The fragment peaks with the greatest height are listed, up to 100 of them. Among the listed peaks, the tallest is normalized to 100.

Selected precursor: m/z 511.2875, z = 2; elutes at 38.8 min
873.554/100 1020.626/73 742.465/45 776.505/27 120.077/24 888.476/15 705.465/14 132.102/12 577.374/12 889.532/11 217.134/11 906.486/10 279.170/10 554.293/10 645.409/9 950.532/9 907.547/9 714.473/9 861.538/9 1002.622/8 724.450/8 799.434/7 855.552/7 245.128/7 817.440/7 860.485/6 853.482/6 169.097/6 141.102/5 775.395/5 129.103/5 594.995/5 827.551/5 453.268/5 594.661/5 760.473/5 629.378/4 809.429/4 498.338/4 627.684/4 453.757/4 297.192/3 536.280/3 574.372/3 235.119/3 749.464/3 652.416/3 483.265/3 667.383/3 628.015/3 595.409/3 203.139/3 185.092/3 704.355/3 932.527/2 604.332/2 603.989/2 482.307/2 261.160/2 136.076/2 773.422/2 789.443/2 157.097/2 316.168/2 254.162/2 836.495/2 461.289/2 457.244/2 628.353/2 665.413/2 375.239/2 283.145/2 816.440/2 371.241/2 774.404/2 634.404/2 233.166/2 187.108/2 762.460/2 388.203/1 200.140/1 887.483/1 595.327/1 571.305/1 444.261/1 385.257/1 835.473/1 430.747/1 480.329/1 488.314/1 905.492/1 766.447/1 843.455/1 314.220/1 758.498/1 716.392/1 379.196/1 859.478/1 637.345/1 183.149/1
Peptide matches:
1. APSVLPHSTL 90%
Chemical formula: C46H76N12O14; Matched intensity: 9%; Protein match: Poly(rC)-binding protein 3 (PCBP3, P57721); Protein positions: 9-18; Observed mass: 1020.560 Da; Order not shown by the fragments: H7-T9
Ions assigned: 132.102: y1, 141.102: a2, 169.097: b2, 457.244: y4, 536.280: y5-H2O, 554.293: y5, 667.383: y6, 766.447: y7, 835.473: y8-H2O, 853.482: y8, 932.527: y9-H2O, 950.532: y9
Likely interfering peptide: FPAKGKLFL (2+, m/z 510.82): 245.128: b2, 279.170: y2, 316.168: b3, 444.261: b4, 577.374: y5, 629.378: b6, 705.465: y6, 742.465: b7, 776.505: y7, 873.554: y8, 889.532: b8

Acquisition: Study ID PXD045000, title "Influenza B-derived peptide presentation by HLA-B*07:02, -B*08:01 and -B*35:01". The sample is from Homo sapiens. The sample: strain: C1R.B*07:02; material: B-lymphoblastoid cells; genotype: transfected with HLA-B*07:02; treatment: uninfected; extract: HLA class I peptides immunopurified with W6/32 antibody; fraction: pool 6. Protease: none. Measurements were performed with Q Exactive as the instrument.